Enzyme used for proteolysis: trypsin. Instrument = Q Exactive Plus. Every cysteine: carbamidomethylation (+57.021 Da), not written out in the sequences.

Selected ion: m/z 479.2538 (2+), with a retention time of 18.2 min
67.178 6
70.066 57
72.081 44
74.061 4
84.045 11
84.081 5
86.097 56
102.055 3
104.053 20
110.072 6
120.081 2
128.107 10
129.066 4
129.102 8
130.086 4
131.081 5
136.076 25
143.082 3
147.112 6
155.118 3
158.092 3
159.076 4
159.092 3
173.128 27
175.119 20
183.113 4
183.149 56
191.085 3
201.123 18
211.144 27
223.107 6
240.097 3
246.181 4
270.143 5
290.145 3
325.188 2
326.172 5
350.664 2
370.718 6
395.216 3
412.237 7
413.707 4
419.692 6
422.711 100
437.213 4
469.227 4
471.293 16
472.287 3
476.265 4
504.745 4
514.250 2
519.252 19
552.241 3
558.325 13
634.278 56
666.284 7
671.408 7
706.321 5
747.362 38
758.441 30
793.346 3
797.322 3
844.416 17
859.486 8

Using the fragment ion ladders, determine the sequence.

Precursor m/z = 479.2538, charge = 2+, neutral mass = 956.493 Da.

y series, read from the C-terminus, beginning at water plus a proton (19.018):
y1 175.119: +156.101 = R
y2 290.145: +115.026 = D
y4 519.252: +229.107 = a mass that would fit Q + T
y5 634.278: +115.026 = D
y6 747.362: +113.084 = L/I
y7 844.416: +97.054 = P
From the end of the y ladder to the whole peptide (MH+): 113.08 = L/I

The steps fix LPLD<gap 229.107>DR, where a mass stands for residues that they leave open. Leu and Ile weigh the same, so both are written L.

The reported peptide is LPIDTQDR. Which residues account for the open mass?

229.107 = TQ (calculated 229.106)
Whole peptide: calculated 956.493 Da, measured 956.493.

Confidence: almost certain
Peak identities:
422.71 → y(7)^2
70.07 → imm(P)
634.28 → y(5)
86.10 → imm(L/I)
183.15 → a(2)
747.36 → y(6)
211.14 → b(2)
175.12 → y(1)
519.25 → y(4)
844.42 → y(7)
84.05 → imm(Q-NH3)
326.17 → internal PID
74.06 → imm(T)
413.71 → y(7)-H2O^2
290.15 → y(2)
158.09 → y(1)-NH3
Likely interfering peptide: VTSISPGAVK (2+), giving y(1) 147.11, b(2) 201.12, y(2) 246.18, y(5) 471.29, y(6) 558.33, y(7) 671.41, y(8) 758.44, y(9) 859.49